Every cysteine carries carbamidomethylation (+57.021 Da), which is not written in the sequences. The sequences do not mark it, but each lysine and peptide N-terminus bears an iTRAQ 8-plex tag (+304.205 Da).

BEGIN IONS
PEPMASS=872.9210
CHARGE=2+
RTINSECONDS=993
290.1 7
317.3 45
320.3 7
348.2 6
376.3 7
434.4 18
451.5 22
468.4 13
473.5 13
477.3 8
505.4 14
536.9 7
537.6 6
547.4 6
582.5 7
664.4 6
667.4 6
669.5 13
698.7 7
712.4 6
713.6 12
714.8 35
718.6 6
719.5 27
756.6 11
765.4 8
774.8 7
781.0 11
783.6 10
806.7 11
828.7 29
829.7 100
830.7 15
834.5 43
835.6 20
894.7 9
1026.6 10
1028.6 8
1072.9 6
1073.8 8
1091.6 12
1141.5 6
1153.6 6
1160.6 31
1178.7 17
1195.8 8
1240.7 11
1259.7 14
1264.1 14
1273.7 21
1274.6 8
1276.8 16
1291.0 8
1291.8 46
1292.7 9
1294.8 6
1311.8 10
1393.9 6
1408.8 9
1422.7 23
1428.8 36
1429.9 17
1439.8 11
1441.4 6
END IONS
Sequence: EAVDDQESLHPSN
Assignment confidence: 99%
Chemical formula: C65[13C]7H113N20[15N]O29
Share of listed intensity explained: 48%
From protein: Secretogranin-1 (Chgb, O35314)
Neutral mass: 1743.827 Da
Specificity: one end was not made by the enzyme
Order not fixed by the main ion series: Q6-E7, P11-N13
Peak assignments: y3 = 317.3; y9 = 1026.6; y10 = 1141.5; y11 = 1240.7; y12 = 1311.8; b1 = 434.4; b2 = 505.4; b4 = 719.5; b5 = 834.5; b7 = 1091.6; b8 = 1178.7; b9 = 1291.8; b10 = 1428.8; b10++ = 714.8; y7-H2O = 765.4; y12-NH3 = 1294.8; b8-H2O = 1160.6; b9-H2O = 1273.7; a2 = 477.3; b5 isotope = 835.6; b9-H2O isotope = 1274.6; b9 isotope = 1292.7; b10 isotope = 1429.9

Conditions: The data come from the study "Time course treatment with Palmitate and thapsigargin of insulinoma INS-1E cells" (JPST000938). The sample originates from Rattus rattus. Sample conditions: material: INS-1E insulinoma cells; strain: INS-1E. The digesting enzyme was trypsin. Acquisition details: instrument LTQ Orbitrap Velos, fragmentation CID. Fragments were measured at unit resolution, so match them within 0.5 m/z.